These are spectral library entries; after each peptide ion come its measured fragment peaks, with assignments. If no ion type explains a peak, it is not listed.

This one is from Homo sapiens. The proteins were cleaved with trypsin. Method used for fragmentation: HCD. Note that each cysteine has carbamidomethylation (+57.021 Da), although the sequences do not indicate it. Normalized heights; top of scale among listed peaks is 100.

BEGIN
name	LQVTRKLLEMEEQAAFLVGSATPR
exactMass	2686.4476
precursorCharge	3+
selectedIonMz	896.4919
| mz | abundance | annotation |
| ----- | ----- | ----- |
| 201.124 | 15.2 | int VT |
| 225.123 | 8.1 | b(2)-NH3 |
| 242.150 | 42.4 | b(2) |
| 272.172 | 9.1 | y(2) |
| 531.291 | 15.6 | y(5) |
| 588.310 | 100.0 | y(6) |
| 671.375 | 7.8 | b(11)++ |
| 687.377 | 94.3 | y(7) |
| 735.907 | 8.8 | b(12)++ |
| 799.931 | 28.4 | b(13)++ |
| 800.458 | 83.2 | y(8) |
| 835.459 | 33.2 | b(14)++ |
| 839.551 | 8.0 | b(7) |
| 862.464 | 7.3 | b(15)-NH3++ |
| 870.969 | 20.9 | b(15)++ |
| 871.477 | 28.3 | b(15)++ iso1 |
| 935.992 | 7.1 | b(16)-NH3++ |
| 944.517 | 6.7 | b(16)++ |
| 947.532 | 85.9 | y(9) |
| 952.635 | 16.6 | b(8) |
| 1001.047 | 8.0 | b(17)++ |
| 1001.544 | 18.2 | y(10)-NH3 |
| 1018.572 | 99.7 | y(10) |
| 1081.670 | 21.3 | b(9) |
| 1089.607 | 64.4 | y(11) |
| 1217.672 | 24.9 | y(12) |
| 1329.701 | 15.8 | y(13)-NH3 |
| 1341.755 | 15.9 | b(11) |
| 1346.719 | 14.7 | y(13) |
END
Estimated confidence: almost certain

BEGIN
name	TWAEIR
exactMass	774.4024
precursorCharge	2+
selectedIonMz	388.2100
| mz | abundance | annotation |
| ----- | ----- | ----- |
| 158.092 | 4.1 | y(1)-NH3 |
| 159.091 | 8.9 | imm(W) |
| 175.118 | 17.7 | y(1) |
| 201.086 | 1.3 | int AE |
| 260.138 | 39.7 | a(2) |
| 271.174 | 6.3 | y(2)-NH3 |
| 288.134 | 10.2 | b(2) |
| 288.202 | 37.1 | y(2) |
| 329.171 | 8.3 | y(5)-NH3++ |
| 399.232 | 2.0 | y(3)-H2O |
| 417.243 | 6.4 | y(3) |
| 471.255 | 1.7 | y(4)-NH3 |
| 488.281 | 100.0 | y(4) |
| 674.356 | 13.3 | y(5) |
END
Estimated confidence: highly likely

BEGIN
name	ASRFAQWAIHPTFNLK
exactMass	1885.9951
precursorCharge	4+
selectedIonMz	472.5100
| mz | abundance | annotation |
| ----- | ----- | ----- |
| 110.072 | 43.9 | imm(H) |
| 120.081 | 23.5 | imm(F) |
| 129.103 | 11.6 | y(1)-H2O |
| 130.087 | 8.6 | y(1)-NH3 |
| 147.113 | 11.4 | y(1) |
| 159.092 | 35.9 | imm(W) |
| 230.130 | 5.4 | int WA-CO |
| 235.120 | 5.1 | int HP |
| 244.142 | 5.3 | int SR |
| 251.151 | 12.6 | int IH |
| 258.124 | 14.1 | int WA |
| 260.199 | 5.1 | y(2) |
| 267.146 | 5.1 | b(5)++ |
| 304.178 | 6.9 | int RF |
| 315.179 | 13.0 | b(3) |
| 322.189 | 14.1 | int AIH |
| 360.209 | 14.0 | y(6)++ |
| 419.734 | 7.8 | y(7)-H2O++ |
| 428.739 | 28.2 | y(7)++ |
| 434.250 | 8.5 | a(4) |
| 460.222 | 11.6 | int PTFN |
| 462.249 | 15.0 | b(4) |
| 485.280 | 4.2 | y(8)++ |
| 505.291 | 14.9 | a(5) |
| 508.270 | 7.8 | int WAIH |
| 520.800 | 19.3 | y(9)++ |
| 533.286 | 33.7 | b(5) |
| 605.331 | 8.2 | y(5)-NH3 |
| 605.997 | 8.7 | y(15)+++ |
| 613.841 | 21.1 | y(10)++ |
| 622.360 | 11.8 | y(5) |
| 633.348 | 8.4 | a(6) |
| 661.345 | 35.8 | b(6) |
| 669.358 | 7.8 | y(11)-NH3++ |
| 701.405 | 6.7 | y(6)-H2O |
| 702.389 | 5.3 | y(6)-NH3 |
| 719.411 | 100.0 | y(6) |
| 838.459 | 8.4 | y(7)-H2O |
| 847.426 | 4.9 | b(7) |
| 856.467 | 18.1 | y(7) |
| 969.560 | 4.9 | y(8) |
END
Estimated confidence: almost certain

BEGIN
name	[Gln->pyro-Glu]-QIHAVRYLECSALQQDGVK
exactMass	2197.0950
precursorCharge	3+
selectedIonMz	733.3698
| mz | abundance | annotation |
| ----- | ----- | ----- |
| 147.113 | 50.5 | y(1) |
| 197.127 | 19.5 | a(2) |
| 303.203 | 54.5 | y(3) |
| 334.188 | 29.0 | a(3) |
| 344.699 | 22.8 | b(6)++ |
| 362.181 | 95.8 | b(3) |
| 418.230 | 22.8 | y(4) |
| 426.229 | 41.7 | b(7)++ |
| 433.220 | 45.1 | b(4) |
| 482.770 | 31.0 | b(8)++ |
| 546.291 | 32.2 | y(5) |
| 547.293 | 78.4 | b(9)++ |
| 618.791 | 49.6 | b(10)-NH3++ |
| 627.309 | 51.4 | b(10)++ |
| 657.323 | 41.3 | y(6)-NH3 |
| 658.667 | 48.1 | y(17)+++ |
| 661.820 | 44.1 | b(11)-H2O++ |
| 670.827 | 47.7 | b(11)++ |
| 674.345 | 62.7 | y(6) |
| 697.336 | 70.3 | b(12)-H2O++ |
| 706.342 | 24.5 | b(12)++ |
| 727.370 | 29.4 | prec-H2O+++ |
| 787.432 | 80.4 | y(7) |
| 833.913 | 36.9 | y(14)++ |
| 851.453 | 23.4 | b(7) |
| 858.471 | 53.9 | y(8) |
| 883.447 | 50.8 | y(15)++ |
| 918.967 | 100.0 | y(16)++ |
| 945.500 | 69.3 | y(9) |
| 964.534 | 33.4 | b(8) |
| 1093.575 | 58.8 | b(9) |
| 1105.525 | 43.7 | y(10) |
| 1234.578 | 20.5 | y(11) |
| 1236.594 | 26.6 | b(10)-NH3 |
| 1411.682 | 22.9 | b(12) |
END
Estimated confidence: almost certain

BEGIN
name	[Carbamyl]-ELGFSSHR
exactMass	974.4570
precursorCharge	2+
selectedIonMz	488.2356
| mz | abundance | annotation |
| ----- | ----- | ----- |
| 145.060 | 15.2 | a(1) |
| 158.092 | 10.7 | y(1)-NH3 |
| 173.055 | 54.0 | b(1) |
| 175.119 | 14.9 | y(1) |
| 258.145 | 5.4 | a(2) |
| 286.139 | 14.4 | b(2) |
| 312.177 | 4.1 | y(2) |
| 317.158 | 6.3 | y(5)++ |
| 343.161 | 12.0 | b(3) |
| 345.668 | 9.9 | y(6)++ |
| 399.208 | 10.6 | y(3) |
| 402.211 | 16.7 | y(7)++ |
| 479.721 | 4.4 | prec-NH3++ |
| 486.237 | 43.9 | y(4) |
| 633.308 | 26.0 | y(5) |
| 672.320 | 4.6 | y(6)-H2O |
| 673.306 | 6.6 | y(6)-NH3 |
| 690.330 | 100.0 | y(6) |
| 803.414 | 38.6 | y(7) |
END
Estimated confidence: almost certain